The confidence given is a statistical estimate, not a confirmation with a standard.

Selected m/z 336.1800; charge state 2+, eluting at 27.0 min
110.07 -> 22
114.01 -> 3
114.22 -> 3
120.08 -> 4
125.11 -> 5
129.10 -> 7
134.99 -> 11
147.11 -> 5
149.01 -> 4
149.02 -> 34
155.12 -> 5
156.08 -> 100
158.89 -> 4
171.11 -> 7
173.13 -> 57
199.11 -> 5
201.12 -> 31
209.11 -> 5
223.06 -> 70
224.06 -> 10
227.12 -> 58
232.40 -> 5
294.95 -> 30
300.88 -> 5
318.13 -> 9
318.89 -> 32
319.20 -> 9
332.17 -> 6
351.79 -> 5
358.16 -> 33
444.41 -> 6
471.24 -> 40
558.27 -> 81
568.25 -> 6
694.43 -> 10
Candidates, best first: {"LSIMAH": "low", "LSLMAH": "low"}
Measured neutral mass: 670.345 Da
Peaks accounted for, assuming the first:
  156.08 y1 +H
  227.12 y2 +A
  358.16 y3 +M
  471.24 y4 +I
  558.27 y5 +S
  201.12 b2 +LS
  209.11 y2-H2O
  173.13 a2
  110.07 Imm-H

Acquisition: The sample was sourced from Homo sapiens. The fragments were produced by HCD.